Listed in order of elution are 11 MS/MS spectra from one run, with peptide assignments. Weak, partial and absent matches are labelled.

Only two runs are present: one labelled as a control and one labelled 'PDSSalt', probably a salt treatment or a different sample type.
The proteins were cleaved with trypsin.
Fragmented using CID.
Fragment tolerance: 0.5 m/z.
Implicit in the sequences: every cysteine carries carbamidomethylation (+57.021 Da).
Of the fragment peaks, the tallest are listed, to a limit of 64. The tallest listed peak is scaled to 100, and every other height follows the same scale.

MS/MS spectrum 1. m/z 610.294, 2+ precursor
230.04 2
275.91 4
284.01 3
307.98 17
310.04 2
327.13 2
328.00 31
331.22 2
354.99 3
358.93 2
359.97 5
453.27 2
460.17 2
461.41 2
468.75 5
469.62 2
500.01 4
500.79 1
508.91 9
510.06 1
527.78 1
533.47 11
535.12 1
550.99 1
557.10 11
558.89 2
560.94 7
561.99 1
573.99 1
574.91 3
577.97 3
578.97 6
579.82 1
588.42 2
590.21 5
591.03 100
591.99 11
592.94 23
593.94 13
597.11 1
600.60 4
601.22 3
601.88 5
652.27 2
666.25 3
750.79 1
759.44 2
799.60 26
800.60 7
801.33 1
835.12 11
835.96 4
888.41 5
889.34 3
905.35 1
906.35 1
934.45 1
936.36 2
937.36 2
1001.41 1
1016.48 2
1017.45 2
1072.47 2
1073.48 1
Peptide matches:
#1 AMQENNAELAK as its M+1 isotope (probable)
Cleavages seen: 1 of 10 | Neutral mass: 1218.573 Da (M+1 peak) | Order not fixed by the main ion series: A1-M2, Q3-K11
Ions assigned: y9 = 1016.48 | y9(2+) = 508.91 | b5-NH3 = 557.10

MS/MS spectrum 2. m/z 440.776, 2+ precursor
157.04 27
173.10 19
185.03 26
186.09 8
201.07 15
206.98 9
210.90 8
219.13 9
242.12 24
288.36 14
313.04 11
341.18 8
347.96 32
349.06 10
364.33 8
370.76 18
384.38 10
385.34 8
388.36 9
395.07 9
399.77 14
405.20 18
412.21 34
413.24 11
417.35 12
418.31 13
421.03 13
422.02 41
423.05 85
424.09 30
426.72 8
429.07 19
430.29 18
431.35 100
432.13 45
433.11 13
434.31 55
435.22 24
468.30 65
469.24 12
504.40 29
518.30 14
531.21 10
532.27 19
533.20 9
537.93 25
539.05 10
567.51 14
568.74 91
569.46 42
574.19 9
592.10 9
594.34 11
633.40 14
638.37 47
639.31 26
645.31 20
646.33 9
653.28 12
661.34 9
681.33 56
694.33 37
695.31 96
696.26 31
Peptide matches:
#1 LQAVPVPR as its M+1 isotope (probable)
Cleavages seen: 3 of 7 | Neutral mass: 879.537 Da (M+1 peak) | Order not fixed by the main ion series: L1-Q2, P5-R8
Ions assigned: y4 = 468.30 | y5 = 567.51 | y6 = 638.37 | b2 = 242.12 | b3 = 313.04 | b4 = 412.21 | y1-H2O = 157.04 | precursor-H2O(2+) = 431.35 | b4 M+1 = 413.24 | y4 M+1 = 469.24

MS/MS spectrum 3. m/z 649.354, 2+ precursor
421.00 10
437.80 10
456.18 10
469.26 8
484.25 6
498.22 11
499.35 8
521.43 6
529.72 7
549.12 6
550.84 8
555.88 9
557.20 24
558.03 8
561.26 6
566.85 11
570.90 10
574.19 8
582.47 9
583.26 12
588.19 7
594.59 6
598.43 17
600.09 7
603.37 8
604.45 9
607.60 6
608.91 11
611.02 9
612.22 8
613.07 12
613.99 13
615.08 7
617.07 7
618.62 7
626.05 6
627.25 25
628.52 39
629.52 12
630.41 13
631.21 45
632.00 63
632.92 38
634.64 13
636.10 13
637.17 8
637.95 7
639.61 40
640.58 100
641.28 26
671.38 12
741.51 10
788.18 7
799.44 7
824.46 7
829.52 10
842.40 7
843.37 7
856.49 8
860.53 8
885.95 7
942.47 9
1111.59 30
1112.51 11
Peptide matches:
#1 IEILGTNTPTAPA (secure)
Cleavages seen: 6 of 12 | Neutral mass: 1296.693 Da | Order not fixed by the main ion series: I1-I3, G5-T6, P9-A11, P12-A13
Ions assigned: y5 = 456.18 | y6 = 557.20 | y7 = 671.38 | y9 = 829.52 | y10 = 942.47 | b4 = 469.26 | b6 = 627.25 | b7 = 741.51 | b8 = 842.40 | b11 = 1111.59 | b8-H2O = 824.46 | a5 = 498.22 | precursor-H2O(2+) = 640.58 | y6 M+1 = 558.03 | b11 M+1 = 1112.51

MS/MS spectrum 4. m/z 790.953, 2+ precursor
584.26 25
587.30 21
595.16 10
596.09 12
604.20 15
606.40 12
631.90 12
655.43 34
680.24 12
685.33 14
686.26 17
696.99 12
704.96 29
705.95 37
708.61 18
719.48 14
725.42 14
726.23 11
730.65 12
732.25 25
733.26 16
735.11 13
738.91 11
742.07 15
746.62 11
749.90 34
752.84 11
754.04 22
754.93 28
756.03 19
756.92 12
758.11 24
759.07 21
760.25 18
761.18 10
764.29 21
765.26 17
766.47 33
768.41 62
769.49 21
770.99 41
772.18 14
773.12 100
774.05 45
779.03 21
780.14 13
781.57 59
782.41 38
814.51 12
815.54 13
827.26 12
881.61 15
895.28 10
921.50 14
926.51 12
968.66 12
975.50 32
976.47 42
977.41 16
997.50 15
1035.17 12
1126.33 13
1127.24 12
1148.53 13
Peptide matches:
#1 AVNN(+0.98)VNSIIAPALVGK (outside chance)
#2 AVN(+0.98)NVNSIIAPALVGK (outside chance)
#3 AVNNVN(+0.98)SIIAPALVGK (outside chance)
The site of the modification is ambiguous.
Neutral mass: 1579.891 Da
Ions assigned (first sequence): y6 = 584.26 | y7 = 655.43 | y8 = 768.41 | y9 = 881.61 | y10 = 968.66 | y14(2+) = 705.95 | b9 = 926.51 | b10 = 997.50 | b6-H2O = 595.16 | b6-NH3 = 596.09 | b12-NH3 = 1148.53 | precursor-H2O(2+) = 781.57 | y8 M+1 = 769.49

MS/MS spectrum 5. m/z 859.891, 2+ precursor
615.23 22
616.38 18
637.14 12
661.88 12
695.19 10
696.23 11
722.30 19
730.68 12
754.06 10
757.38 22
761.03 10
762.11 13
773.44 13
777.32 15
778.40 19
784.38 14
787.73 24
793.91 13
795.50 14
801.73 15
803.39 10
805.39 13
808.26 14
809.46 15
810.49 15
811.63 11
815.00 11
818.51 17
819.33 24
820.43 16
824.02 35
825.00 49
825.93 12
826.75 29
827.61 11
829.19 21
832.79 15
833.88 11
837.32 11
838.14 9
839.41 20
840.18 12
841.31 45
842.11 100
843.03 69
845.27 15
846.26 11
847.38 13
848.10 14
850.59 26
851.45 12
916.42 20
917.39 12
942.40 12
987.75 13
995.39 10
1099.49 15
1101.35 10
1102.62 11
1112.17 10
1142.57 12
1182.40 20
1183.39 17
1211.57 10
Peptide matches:
#1 GFAFITM(+15.99)DTVEDAER as its M+1 isotope (uncertain)
Neutral mass: 1717.767 Da (M+1 peak)
Ions assigned: y7 = 819.33 | y10 = 1182.40 | b6 = 637.14 | b7 = 784.38 | b10 = 1099.49 | precursor-H2O(2+) = 850.59 | y7 M+1 = 820.43 | y10 M+1 = 1183.39

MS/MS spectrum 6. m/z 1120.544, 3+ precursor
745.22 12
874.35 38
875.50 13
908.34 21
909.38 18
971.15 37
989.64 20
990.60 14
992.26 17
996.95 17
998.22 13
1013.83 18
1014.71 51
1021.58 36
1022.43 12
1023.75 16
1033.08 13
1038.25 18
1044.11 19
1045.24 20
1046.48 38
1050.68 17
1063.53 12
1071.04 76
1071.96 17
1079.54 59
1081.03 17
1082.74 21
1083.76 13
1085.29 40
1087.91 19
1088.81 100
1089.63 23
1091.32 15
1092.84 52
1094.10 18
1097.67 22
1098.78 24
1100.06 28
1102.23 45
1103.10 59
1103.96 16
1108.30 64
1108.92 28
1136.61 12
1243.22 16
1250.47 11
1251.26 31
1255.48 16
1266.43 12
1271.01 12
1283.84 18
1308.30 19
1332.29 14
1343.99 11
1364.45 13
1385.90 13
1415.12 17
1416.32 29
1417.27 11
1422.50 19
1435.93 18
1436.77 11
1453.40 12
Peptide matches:
#1 IAVQDPSYPAYVDSSVIMGQTDLYQQDVQK as its M+1 isotope (uncertain)
Neutral mass: 3358.610 Da (M+1 peak)
Ions assigned: y6 = 745.22 | y7 = 908.34 | y8 = 1021.58 | y9 = 1136.61 | y12 = 1422.50 | y22(2+) = 1243.22 | b8 = 874.35 | b26(2+) = 1435.93 | b21-H2O(2+) = 1103.10 | b8 M+1 = 875.50 | y8 M+1 = 1022.43

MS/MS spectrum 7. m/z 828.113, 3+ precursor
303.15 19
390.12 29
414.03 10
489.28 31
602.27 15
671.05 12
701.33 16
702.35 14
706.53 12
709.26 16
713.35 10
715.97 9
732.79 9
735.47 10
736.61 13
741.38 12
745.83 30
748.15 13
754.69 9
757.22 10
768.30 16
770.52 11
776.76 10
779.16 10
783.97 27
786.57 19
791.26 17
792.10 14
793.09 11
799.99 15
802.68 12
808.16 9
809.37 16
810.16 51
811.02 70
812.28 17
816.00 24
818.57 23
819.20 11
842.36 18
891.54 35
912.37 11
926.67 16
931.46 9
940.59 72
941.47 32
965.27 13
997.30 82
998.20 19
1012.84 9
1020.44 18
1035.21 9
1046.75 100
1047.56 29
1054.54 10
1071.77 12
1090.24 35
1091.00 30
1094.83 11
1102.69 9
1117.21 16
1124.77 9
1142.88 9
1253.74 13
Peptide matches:
#1 LTVEPAAGGEQTVIEADVVLVSAGR as its M+1 isotope (probable)
Cleavages seen: 9 of 24 | Neutral mass: 2481.317 Da (M+1 peak) | Order not fixed by the main ion series: L1-E4, P5-E10, Q11-V13, I14-A16, D17-V18, A23-R25
Ions assigned: y3 = 303.15 | y4 = 390.12 | y5 = 489.28 | y6 = 602.27 | y7 = 701.33 | y15(2+) = 779.16 | y21(2+) = 1020.44 | b13 = 1253.74 | b16(2+) = 783.97 | b19(2+) = 940.59 | b20(2+) = 997.30 | b21(2+) = 1046.75 | b22(2+) = 1090.24

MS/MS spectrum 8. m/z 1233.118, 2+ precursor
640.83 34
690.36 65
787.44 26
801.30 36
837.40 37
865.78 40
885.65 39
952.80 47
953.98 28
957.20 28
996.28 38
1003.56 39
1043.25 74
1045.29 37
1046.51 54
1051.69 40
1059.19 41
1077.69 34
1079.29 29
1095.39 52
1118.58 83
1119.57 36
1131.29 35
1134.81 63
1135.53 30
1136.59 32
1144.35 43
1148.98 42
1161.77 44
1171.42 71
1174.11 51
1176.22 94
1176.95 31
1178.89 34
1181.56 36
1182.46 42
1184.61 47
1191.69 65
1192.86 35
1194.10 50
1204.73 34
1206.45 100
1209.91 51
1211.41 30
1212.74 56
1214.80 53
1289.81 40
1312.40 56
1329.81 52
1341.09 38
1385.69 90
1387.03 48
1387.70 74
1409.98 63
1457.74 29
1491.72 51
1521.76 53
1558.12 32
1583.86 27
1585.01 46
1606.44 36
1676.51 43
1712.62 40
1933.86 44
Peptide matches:
#1 FYNDLLNQAGPLGNAQSELLMR as its M+1 isotope (uncertain)
#2 PPAFTPCPARPHLAAM(+15.99)TARVCK (outside chance)
#3 FYNDLLNQAGPLGN(+0.98)AQSELLMR (outside chance)
Neutral mass: 2464.221 Da (M+1 peak)
Ions assigned (first sequence): y10 = 1118.58 | y13 = 1385.69 | y15 = 1585.01 | y20(2+) = 1077.69 | b9 = 1079.29 | b10 = 1136.59 | y10 M+1 = 1119.57

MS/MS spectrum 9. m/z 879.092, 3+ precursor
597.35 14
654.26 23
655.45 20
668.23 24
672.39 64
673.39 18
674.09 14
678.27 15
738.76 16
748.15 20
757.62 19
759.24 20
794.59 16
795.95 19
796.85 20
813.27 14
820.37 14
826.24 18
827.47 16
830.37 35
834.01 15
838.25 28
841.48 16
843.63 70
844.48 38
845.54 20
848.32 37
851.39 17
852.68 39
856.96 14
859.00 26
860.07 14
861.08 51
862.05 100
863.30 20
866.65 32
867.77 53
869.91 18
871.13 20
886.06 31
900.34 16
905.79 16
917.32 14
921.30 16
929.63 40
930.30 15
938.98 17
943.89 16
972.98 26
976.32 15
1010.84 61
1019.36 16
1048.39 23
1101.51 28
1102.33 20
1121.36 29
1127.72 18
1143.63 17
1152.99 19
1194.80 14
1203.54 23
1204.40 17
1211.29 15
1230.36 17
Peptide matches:
#1 GTAVMLVSPTDGTDEIANPFLAAEGAS as its M+1 isotope (uncertain)
Neutral mass: 2634.254 Da (M+1 peak)
Ions assigned: y9 = 862.05 | y10 = 976.32 | b7 = 672.39 | b8 = 759.24 | b13 = 1230.36 | b16(2+) = 794.59 | b17(2+) = 830.37 | b7-H2O = 654.26

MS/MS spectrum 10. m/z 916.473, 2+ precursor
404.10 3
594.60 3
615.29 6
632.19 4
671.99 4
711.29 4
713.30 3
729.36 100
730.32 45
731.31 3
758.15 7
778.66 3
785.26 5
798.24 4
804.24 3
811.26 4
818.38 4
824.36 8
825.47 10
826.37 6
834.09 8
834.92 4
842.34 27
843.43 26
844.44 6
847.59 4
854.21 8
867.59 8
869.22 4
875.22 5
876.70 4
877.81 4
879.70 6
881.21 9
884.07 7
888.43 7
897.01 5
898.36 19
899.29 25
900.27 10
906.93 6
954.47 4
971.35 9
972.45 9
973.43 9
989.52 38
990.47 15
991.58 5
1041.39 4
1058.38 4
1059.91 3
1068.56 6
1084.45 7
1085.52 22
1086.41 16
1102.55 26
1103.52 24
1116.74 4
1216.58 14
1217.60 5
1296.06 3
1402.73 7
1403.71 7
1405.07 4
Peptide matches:
#1 EEGLWN(+0.98)LFIPLDSAAR (probable)
Cleavages seen: 6 of 15 | Neutral mass: 1830.931 Da | Order not fixed by the main ion series: E1-N6, L11-D12, S13-R16
Ions assigned: y4 = 404.10 | y6 = 632.19 | y7 = 729.36 | y8 = 842.34 | y9 = 989.52 | y10 = 1102.55 | b8 = 990.47 | y7-H2O = 711.29 | y8-H2O = 824.36 | b6-NH3 = 713.30 | b9-H2O = 1085.52 | y8-NH3 or b7-H2O = 825.47 | b8-H2O or y9-NH3 = 972.45 | b8 M+1 = 991.58 | b9-H2O M+1 = 1086.41

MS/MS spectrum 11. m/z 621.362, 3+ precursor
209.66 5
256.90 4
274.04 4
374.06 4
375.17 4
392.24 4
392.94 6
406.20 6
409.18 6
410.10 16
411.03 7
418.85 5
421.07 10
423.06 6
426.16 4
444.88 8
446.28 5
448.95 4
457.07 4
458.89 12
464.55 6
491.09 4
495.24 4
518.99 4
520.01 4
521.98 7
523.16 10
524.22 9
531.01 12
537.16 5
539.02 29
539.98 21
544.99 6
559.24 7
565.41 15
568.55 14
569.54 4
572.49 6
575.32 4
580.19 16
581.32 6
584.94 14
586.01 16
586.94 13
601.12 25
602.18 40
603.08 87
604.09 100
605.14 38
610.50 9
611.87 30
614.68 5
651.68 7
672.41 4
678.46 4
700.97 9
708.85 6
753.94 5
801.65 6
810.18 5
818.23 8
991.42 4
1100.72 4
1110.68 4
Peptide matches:
#1 LISFNTVVVSELLADIK as its M+1 isotope (favoured)
Neutral mass: 1861.064 Da (M+1 peak)
Ions assigned: y4 = 446.28 | y5 = 559.24 | y6 = 672.41 | y8(2+) = 444.88 | y13(2+) = 700.97 | y15(2+) = 818.23 | b5 = 575.32 | b10(2+) = 531.01